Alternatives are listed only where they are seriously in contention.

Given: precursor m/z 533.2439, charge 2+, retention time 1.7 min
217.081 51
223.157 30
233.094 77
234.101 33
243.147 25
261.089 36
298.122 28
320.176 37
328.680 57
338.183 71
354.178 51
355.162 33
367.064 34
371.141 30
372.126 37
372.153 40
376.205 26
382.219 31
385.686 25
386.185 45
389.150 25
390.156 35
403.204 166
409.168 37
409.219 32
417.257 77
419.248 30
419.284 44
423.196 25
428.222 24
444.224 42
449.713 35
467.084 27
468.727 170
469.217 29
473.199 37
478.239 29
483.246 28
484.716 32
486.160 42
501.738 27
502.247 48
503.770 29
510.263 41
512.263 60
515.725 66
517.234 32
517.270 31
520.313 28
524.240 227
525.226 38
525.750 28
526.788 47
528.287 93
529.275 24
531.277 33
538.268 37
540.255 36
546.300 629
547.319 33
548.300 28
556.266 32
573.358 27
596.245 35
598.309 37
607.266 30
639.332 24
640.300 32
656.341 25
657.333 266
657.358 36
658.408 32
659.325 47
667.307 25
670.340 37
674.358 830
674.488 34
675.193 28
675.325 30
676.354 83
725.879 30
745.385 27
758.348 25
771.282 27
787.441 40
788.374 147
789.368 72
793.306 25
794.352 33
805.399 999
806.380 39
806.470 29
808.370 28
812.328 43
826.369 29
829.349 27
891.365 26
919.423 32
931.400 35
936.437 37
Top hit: EMMQENKR
Reliability: 99%
PTMs: none | Theoretical neutral mass: 1064.4743 Da | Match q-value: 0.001 | Source protein: Uncharacterized protein (BJG266_LOCUS8547, A0A813P973) | Location: 15-22 | Precursor neutral mass: 1064.473 Da | Order not fixed by the main ion series: N6-K7
Peak assignments: 233.094 [a2], 243.147 [internal-NK], 261.089 [b2], 328.680 [y5-H2O++], 371.141 [internal-MQE-H2O], 372.153 [internal-QEN], 389.150 [internal-MQE], 403.204 [y6++], 417.257 [y3], 468.727 [y7++], 524.240 [precursor-H2O++], 528.287 [y4-H2O], 529.275 [y4-NH3], 546.300 [y4], 656.341 [y5-H2O], 657.333 [y5-NH3], 674.358 [y5], 788.374 [y6-NH3], 805.399 [y6], 891.365 [b7], 919.423 [y7-NH3], 936.437 [y7]

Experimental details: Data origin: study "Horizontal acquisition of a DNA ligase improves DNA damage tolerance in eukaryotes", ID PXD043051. Species: Adineta vaga. Experimental condition: material: whole animal soluble protein extract. Proteolysis: trypsin. Instrument: timsTOF Pro.